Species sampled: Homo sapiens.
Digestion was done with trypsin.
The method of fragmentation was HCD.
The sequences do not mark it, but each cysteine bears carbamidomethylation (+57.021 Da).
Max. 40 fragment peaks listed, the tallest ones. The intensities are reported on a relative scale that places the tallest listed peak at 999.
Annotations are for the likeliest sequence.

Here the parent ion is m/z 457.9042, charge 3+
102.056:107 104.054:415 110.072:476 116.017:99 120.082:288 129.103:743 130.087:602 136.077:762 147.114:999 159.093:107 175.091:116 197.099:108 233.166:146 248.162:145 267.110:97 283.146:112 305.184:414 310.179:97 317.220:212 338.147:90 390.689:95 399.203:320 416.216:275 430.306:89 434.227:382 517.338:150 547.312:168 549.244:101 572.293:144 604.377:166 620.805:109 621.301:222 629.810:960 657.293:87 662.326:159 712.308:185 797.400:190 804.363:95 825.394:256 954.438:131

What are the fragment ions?
147.114 is y1 | 629.810 is y10 2+ | 136.077 is Y immonium | 129.103 is y1-H2O | 130.087 is y1-NH3 | 305.184 is y3 | 434.227 is y4 | 416.216 is y4-H2O | 825.394 is b6 | 621.301 is y10-NH3 2+ | 797.400 is a6 | 547.312 is y5 | 662.326 is b5 | 248.162 is y2 | 572.293 is y9 2+ | 620.805 is y10-H2O 2+ | 102.056 is E immonium | 549.244 is internal-N[+0.9840]RYN

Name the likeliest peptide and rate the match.
LN[+0.9840]RYNYIEGTK
Conf.: almost certain
Runners-up: none

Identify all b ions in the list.
b5 and b6.

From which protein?
Cytosolic non-specific dipeptidase (CNDP2, Q96KP4), residues 451 to 461.

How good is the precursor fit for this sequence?
Calculated m/z 457.9016 implies an error of +5.6 ppm.